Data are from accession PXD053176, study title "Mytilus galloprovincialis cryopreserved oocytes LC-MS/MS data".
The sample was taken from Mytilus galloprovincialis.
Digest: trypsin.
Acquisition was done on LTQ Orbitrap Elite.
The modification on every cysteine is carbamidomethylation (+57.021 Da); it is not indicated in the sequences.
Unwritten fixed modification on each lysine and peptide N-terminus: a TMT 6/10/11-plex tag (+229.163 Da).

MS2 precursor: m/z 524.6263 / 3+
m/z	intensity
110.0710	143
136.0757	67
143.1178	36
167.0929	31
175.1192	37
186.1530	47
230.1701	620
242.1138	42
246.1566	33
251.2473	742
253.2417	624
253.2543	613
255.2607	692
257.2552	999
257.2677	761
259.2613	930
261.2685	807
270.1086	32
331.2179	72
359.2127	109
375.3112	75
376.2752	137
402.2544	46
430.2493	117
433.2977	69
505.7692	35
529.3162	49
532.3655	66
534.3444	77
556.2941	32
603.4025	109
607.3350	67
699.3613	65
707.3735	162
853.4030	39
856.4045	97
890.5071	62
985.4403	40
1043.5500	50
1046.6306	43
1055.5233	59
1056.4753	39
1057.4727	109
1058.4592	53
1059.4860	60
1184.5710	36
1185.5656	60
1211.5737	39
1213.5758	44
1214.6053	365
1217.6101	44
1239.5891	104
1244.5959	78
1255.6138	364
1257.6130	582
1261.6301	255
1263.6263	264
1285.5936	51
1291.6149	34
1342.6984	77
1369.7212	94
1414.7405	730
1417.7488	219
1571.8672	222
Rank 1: EAVTSGLETGK, carrying a sodium ion in place of a proton (+21.982 Da) at an undetermined site
How sure: 35%
Lower-ranked matches: none
Measured neutral mass: 1570.857 Da
Marked peaks: 376.2752 (y1); 433.2977 (y2); 534.3444 (y3); 1043.5500 (y8); 607.3350 (y10^2); 359.2127 (b1); 430.2493 (b2); 529.3162 (b3); 331.2179 (a1); 402.2544 (a2); 1571.8672 (p); 230.1701 (cleaved tag)